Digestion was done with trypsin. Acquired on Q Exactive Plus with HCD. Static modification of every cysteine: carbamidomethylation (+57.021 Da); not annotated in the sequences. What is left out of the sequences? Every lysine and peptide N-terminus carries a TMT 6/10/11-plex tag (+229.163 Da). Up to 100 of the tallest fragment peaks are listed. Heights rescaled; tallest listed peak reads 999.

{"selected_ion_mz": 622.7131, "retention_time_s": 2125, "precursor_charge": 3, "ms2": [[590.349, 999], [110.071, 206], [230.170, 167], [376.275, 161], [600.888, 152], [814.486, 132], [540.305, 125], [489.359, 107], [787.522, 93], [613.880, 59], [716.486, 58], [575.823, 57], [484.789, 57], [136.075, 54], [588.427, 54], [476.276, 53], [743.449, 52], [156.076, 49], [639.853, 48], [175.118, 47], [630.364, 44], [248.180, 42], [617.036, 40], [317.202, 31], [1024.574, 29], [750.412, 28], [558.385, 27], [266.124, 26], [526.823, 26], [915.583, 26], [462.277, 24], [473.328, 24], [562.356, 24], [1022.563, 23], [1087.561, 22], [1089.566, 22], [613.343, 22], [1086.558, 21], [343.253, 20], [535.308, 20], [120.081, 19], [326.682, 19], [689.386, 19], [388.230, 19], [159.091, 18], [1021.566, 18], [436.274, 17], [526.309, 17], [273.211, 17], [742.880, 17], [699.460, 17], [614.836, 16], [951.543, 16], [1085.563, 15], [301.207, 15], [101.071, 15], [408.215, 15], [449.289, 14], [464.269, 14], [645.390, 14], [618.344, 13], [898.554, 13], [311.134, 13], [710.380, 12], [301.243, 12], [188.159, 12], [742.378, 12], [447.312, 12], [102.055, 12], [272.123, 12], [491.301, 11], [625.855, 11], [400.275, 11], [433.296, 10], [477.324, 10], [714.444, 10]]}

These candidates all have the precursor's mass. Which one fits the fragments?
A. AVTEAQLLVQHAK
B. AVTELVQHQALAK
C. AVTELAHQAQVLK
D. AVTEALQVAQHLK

Candidate C. b and y ions matched: 5 for A, 7 for B, 18 for C and 8 for D.

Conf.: very strong, 99%
Explained peaks:
101.07  Imm-Q
102.06  Imm-E
110.07  Imm-H
230.17  tag ion
273.21  a1
301.21  b1
376.28  y1
400.28  b2
473.33  a3
476.28  b7^2
489.36  y2
526.82  y7^2
540.31  b8^2
575.82  b9^2
588.43  y3
617.04  p-NH3^3
630.36  b4
639.85  b10^2
689.39  b11^2
699.46  y4-NH3
716.49  y4
743.45  b5
787.52  y5
814.49  b6
898.55  y6-NH3
915.58  y6
951.54  b7